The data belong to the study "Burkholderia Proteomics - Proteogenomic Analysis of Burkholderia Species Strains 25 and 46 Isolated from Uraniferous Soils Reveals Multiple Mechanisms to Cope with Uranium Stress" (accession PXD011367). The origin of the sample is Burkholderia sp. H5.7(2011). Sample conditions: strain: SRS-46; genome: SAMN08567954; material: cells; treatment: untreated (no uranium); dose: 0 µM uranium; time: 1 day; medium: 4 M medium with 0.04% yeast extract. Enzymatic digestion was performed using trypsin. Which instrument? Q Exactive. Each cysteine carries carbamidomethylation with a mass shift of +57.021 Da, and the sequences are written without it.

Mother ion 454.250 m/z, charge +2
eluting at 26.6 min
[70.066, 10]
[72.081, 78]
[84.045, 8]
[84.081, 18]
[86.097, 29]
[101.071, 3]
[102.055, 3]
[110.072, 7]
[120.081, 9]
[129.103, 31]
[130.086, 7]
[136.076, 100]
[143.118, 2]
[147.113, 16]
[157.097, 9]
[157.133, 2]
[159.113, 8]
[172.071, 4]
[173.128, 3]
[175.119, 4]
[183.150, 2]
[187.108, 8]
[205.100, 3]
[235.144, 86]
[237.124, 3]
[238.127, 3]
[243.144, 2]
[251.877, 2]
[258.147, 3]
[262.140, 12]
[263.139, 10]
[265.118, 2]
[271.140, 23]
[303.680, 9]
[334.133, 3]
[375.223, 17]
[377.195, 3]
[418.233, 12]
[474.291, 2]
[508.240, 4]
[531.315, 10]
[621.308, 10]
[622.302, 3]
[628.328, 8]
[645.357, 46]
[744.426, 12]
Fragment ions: 147.113 -> y1, 262.140 -> y2, 375.223 -> y3, 474.291 -> y4, 531.315 -> y5, 645.357 -> y6, 744.426 -> y7, 263.139 -> b2, 129.103 -> y1-H2O, 130.086 -> y1-NH3, 628.328 -> y6-NH3, 235.144 -> a2, 157.097 -> internal-GV, 172.071 -> internal-NG, 271.140 -> internal-VNG, 72.081 -> imm(V), 84.081 -> imm(K-NH3), 86.097 -> imm(L/I), 136.076 -> imm(Y)
Putative IDs: {"YVNGVLDK": "firm"}
Chemical formula: C41H66N10O13; Calculated monoisotopic mass: 906.4811 Da; Intensity explained: 80%; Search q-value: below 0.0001; Order taken from the database: none